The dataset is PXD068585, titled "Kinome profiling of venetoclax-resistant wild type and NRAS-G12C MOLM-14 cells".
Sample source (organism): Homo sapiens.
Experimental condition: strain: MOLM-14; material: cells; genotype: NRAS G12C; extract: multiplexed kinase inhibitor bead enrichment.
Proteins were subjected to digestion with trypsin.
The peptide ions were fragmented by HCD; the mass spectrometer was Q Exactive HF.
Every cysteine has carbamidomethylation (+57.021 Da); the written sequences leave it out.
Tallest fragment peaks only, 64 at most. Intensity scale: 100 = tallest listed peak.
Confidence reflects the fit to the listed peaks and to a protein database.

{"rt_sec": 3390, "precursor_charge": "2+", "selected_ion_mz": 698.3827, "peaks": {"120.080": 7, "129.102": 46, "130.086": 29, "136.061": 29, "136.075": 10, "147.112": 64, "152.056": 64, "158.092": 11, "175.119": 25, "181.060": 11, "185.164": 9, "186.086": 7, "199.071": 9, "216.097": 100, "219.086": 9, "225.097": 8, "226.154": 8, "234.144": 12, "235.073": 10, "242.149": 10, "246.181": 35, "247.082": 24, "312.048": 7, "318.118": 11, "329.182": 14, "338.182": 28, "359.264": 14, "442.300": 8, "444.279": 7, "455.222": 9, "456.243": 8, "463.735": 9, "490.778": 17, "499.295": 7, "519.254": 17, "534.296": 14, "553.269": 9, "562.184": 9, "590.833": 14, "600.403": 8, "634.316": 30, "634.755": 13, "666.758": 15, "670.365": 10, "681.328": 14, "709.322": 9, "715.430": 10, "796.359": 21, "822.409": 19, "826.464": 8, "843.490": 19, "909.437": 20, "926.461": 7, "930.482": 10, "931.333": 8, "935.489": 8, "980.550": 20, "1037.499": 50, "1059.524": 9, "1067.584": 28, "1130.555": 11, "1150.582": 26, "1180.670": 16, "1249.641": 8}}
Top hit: SQLSHQDLQLVK
Probability correct: 0.99
PTMs: none
Chemical formula: C60H102N18O20
Theoretical neutral mass: 1394.7518 Da
Precursor mass error: -0.7 ppm
Share of listed intensity explained: 60%
Backbone bonds with an ion: 10 of 11
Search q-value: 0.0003
Source protein: Ribosomal protein S6 kinase alpha-1 (RPS6KA1, Q15418)
Organism: Homo sapiens
Observed mass: 1394.751 Da
Order not fixed by the main ion series: S1-Q2
Marked peaks:
* 216.097 = b2
* 147.112 = y1
* 1037.499 = b9
* 129.102 = y1-H2O
* 246.181 = y2
* 130.086 = y1-NH3
* 338.182 = internal LSH
* 1067.584 = y9
* 1150.582 = b10
* 796.359 = b7
* 980.550 = y8
* 909.437 = b8
* 843.490 = y7
* 519.254 = b9 2+
* 490.778 = y8 2+
* 1180.670 = y10
* 681.328 = b6
* 534.296 = y9 2+
* 329.182 = b3
* 590.833 = y10 2+
* 359.264 = y3
* 242.149 = internal QL
* 715.430 = y6
* 199.071 = b2-NH3
* 455.222 = b8 2+
* 553.269 = b5
* 600.403 = y5
* 225.097 = internal SH
* 1249.641 = b11
* 826.464 = y7-NH3